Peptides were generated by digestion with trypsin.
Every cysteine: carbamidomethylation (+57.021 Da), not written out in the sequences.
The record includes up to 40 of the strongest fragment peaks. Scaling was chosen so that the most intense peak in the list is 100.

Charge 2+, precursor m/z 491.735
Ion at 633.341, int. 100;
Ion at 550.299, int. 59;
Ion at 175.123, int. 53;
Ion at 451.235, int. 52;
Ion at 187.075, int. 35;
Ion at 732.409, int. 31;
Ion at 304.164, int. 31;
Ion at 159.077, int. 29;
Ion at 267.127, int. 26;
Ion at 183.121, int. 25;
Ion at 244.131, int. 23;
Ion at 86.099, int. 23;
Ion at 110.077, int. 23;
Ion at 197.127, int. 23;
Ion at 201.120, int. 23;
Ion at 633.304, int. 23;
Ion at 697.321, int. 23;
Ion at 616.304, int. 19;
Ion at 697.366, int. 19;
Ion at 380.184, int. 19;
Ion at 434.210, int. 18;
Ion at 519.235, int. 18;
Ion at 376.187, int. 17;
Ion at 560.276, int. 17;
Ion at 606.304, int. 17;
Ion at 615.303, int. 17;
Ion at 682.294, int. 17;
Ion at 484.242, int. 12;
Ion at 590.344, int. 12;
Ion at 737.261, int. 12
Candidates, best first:
1. GEVM[Oxidation]VFER: very high, 99%
Chemical formula: C42H67N11O14S | Calculated monoisotopic mass: 981.4590 Da | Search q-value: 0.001 | Residues whose order the peaks leave open: G1-V3, E7-R8
Identified fragments:
Ion at 633.341, int. 100 [?];
Ion at 550.299, int. 59 [y4];
Ion at 175.123, int. 53 [?];
Ion at 451.235, int. 52 [y3];
Ion at 187.075, int. 35 [?];
Ion at 732.409, int. 31 [?];
Ion at 304.164, int. 31 [y2];
Ion at 159.077, int. 29 [a2];
Ion at 267.127, int. 26 [?];
Ion at 183.121, int. 25 [?];
Ion at 244.131, int. 23 [?];
Ion at 86.099, int. 23 [?];
Ion at 110.077, int. 23 [?];
Ion at 197.127, int. 23 [?];
Ion at 201.120, int. 23 [?];
Ion at 633.304, int. 23 [?];
Ion at 697.321, int. 23 [y5];
Ion at 616.304, int. 19 [?];
Ion at 697.366, int. 19 [?];
Ion at 380.184, int. 19 [?];
Ion at 434.210, int. 18 [y3-NH3];
Ion at 519.235, int. 18 [?];
Ion at 376.187, int. 17 [internal VFE];
Ion at 560.276, int. 17 [?];
Ion at 606.304, int. 17 [?];
Ion at 615.303, int. 17 [?];
Ion at 682.294, int. 17 [?];
Ion at 484.242, int. 12 [?];
Ion at 590.344, int. 12 [?];
Ion at 737.261, int. 12 [?]